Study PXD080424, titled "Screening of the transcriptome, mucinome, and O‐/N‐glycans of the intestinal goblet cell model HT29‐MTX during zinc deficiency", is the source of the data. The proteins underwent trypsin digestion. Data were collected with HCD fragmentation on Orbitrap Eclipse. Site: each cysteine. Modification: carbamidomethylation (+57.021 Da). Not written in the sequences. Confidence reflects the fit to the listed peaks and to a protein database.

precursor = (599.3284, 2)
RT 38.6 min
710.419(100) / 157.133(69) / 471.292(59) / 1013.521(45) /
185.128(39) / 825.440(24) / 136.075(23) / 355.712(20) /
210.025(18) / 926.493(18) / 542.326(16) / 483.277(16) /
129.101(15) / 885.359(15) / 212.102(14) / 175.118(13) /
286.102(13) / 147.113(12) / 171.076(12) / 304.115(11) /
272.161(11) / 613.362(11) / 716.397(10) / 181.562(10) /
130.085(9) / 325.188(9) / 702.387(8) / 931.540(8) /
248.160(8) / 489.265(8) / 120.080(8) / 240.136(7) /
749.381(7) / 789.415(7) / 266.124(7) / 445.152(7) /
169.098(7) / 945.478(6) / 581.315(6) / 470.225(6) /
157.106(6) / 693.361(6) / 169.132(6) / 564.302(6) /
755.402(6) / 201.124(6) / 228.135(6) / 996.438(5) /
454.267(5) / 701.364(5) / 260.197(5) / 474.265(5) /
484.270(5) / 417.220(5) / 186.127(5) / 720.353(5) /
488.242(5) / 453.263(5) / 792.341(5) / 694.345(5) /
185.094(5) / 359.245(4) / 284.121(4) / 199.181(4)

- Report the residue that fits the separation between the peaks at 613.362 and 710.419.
  The distance between the peaks is 97.057, which fits the residue mass of proline (P), 97.053.

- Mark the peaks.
  147.113,y1
260.197,y2
471.292,y4
542.326,y5
613.362,y6
710.419,y7
355.712,y7^2+
825.440,y8
926.493,y9
1013.521,y10
185.128,b2
272.161,b3
488.242,b5
129.101,y1-H2O
130.085,y1-NH3
454.267,y4-NH3
470.225,b5-H2O
157.133,a2
169.098,internal PA
201.124,internal LS
212.102,internal PN
228.135,internal NL
240.136,internal PAA
284.121,internal DPA
286.102,internal STD-H2O
304.115,internal STD
325.188,internal PNL

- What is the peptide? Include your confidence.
  ALSTDPAAPNLK - 0.99

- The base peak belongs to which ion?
  At m/z 710.419: y7, corresponding to the last 7 residues (PAAPNLK), charge 1+.

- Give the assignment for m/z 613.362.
  m/z 613.362, ion y6, the last 6 residues (AAPNLK), charge 1+.

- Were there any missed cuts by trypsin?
  It has none.